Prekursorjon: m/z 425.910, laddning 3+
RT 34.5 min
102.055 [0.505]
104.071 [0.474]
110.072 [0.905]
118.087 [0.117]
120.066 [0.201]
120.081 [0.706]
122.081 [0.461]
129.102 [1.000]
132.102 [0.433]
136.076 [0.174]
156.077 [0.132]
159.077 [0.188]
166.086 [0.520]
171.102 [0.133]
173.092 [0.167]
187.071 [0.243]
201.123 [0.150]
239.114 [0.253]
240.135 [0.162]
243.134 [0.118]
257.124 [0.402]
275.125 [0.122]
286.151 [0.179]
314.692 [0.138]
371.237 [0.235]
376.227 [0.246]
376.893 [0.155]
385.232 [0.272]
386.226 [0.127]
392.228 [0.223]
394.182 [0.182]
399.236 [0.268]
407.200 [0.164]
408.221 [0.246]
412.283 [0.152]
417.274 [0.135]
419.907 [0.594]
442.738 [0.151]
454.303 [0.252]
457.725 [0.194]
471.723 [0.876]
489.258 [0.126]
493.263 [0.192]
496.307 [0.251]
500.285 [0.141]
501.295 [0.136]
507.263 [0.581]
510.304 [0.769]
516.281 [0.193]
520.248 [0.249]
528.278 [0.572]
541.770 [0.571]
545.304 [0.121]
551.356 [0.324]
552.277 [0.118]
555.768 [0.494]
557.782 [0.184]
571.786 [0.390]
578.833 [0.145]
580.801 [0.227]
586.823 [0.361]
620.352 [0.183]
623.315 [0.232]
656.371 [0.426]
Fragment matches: 102.06 -> y1-H2O | 110.07 -> imm. H | 120.07 -> y1 | 239.11 -> y2-H2O | 257.12 -> y2 | 286.15 -> b2 | 371.24 -> a3 | 376.23 -> b6-H2O(2+) | 385.23 -> b6(2+) | 394.18 -> y3 | 399.24 -> b3 | 419.91 -> precursor-H2O(3+) | 489.26 -> y4-H2O | 500.29 -> a4 | 501.30 -> b8-H2O(2+) | 507.26 -> y4 | 510.30 -> b8(2+) | 528.28 -> b4 | 578.83 -> b9(2+) | 620.35 -> y5 | 656.37 -> b5
First choice: REIEKLLHHT
Confidence: 99%
PTMs: none
Explained intensity: 38%
Bond coverage: 8 of 9
Protein match: Angiogenic factor with G patch and FHA domains 1 (AGGF1, Q8N302)
Position in protein: 44-53
Protein's organism: Homo sapiens

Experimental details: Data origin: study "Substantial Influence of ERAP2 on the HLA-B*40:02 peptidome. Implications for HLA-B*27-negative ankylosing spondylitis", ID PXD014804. Sample from Homo sapiens. The study asks how the aminopeptidase ERAP2 shapes the peptide repertoire presented by HLA-B*40:02, an MHC class I allele linked to ankylosing spondylitis. HLA-B*40:02-bound peptides from wild-type and CRISPR ERAP2-knockout C1R-B*40:02 transfectant cells were compared by label-free quantitative LC-MS/MS, with three independent preparations per cell line. Conditions of this sample: strain: HMy2.C1R transfected with HLA-B*40:02; material: B lymphoblastoid cells; extract: HLA class I-bound peptides (W6/32 immunoaffinity, acid elution). Which protease was used? None; the peptides were measured undigested. Which instrument and fragmentation? Q Exactive and HCD.